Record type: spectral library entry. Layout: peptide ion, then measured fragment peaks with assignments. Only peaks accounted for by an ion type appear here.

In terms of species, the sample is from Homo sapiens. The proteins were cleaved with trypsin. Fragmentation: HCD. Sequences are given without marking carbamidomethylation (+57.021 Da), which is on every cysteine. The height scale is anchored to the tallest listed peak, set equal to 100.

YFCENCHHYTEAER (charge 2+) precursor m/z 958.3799
133.043, 9 imm(C(cam))
136.076, 21 imm(Y)
175.119, 36 y1
283.144, 30 a2
290.080, 7 internal-CE
304.164, 7 y2
311.138, 20 b2
375.199, 40 y3
404.125, 7 internal-CEN
471.167, 10 b3
504.238, 10 y4
605.289, 65 y5
658.776, 19 y10^2+
714.784, 9 y11-NH3^2+
723.299, 8 y11^2+
768.349, 89 y6
794.795, 11 y12-NH3^2+
803.302, 57 y12^2+
876.845, 33 y13^2+
905.411, 100 y7
949.373, 21 precursor-H2O^2+
949.868, 52 precursor-NH3^2+
983.345, 20 a7
1011.345, 13 b7
1042.475, 44 y8
1148.407, 27 b8
1202.493, 9 y9
1311.470, 9 b9
1316.548, 13 y10
1445.590, 10 y11
Confidence: high, 99%

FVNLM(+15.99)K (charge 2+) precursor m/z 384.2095
120.081, 100 imm(F)
129.102, 11 y1-H2O
130.086, 2 y1-NH3
147.113, 4 y1
200.140, 5 internal-NL-CO
214.118, 1 internal-VN
219.149, 70 a2
228.133, 5 internal-NL
230.150, 9 y2-CH4SO
247.144, 7 b2
276.137, 2 y2-H2O
294.148, 23 y2
327.203, 2 internal-VNL
343.235, 2 y3-CH4SO
375.171, 6 internal-NLM(+15.99)
407.232, 8 y3
457.276, 31 y4-CH4SO
504.249, 10 y4-NH3
521.274, 38 y4
556.344, 14 y5-CH4SO
620.341, 14 y5
Confidence: high, 99%

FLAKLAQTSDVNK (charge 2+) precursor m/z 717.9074
120.082, 12 imm(F)
129.103, 65 y1-H2O
147.114, 11 y1
200.141, 46 internal-AK
233.167, 52 a2
261.159, 100 b2
332.199, 13 b3
360.227, 32 y3
552.311, 42 y10^2+
555.369, 10 b5-H2O
573.380, 33 b5
587.831, 40 b11^2+
663.337, 32 y6
708.893, 9 precursor-H2O^2+
709.387, 10 precursor-NH3^2+
772.482, 10 b7
791.396, 13 y7
862.435, 95 y8
975.519, 100 y9
1075.585, 14 b10
1103.620, 27 y10
1174.655, 39 b11
Confidence: high, 99%

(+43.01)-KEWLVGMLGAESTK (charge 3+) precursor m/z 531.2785
129.066, 4 internal-GA
129.102, 23 y1-H2O
130.087, 14 y1-NH3
143.118, 2 internal-LG-CO
144.113, 4 a1
147.113, 26 y1
157.098, 3 internal-VG
159.091, 2 imm(W)
161.074, 22 internal-GM-CO
171.113, 2 internal-LG
189.069, 14 internal-GM
217.136, 13 internal-ML-CO
245.130, 4 internal-ML
248.161, 7 y2
258.108, 3 internal-GAE
283.142, 18 b2-H2O
300.171, 5 internal-WL
301.151, 4 b2
335.192, 14 y3
353.191, 4 y7^2+
464.232, 6 y4
470.206, 6 b3-NH3
487.229, 17 b3
535.273, 6 y5
592.292, 100 y6
600.311, 6 b4
705.379, 31 y7
756.398, 12 b6
836.417, 4 y8
893.436, 14 y9
Confidence: high, 99%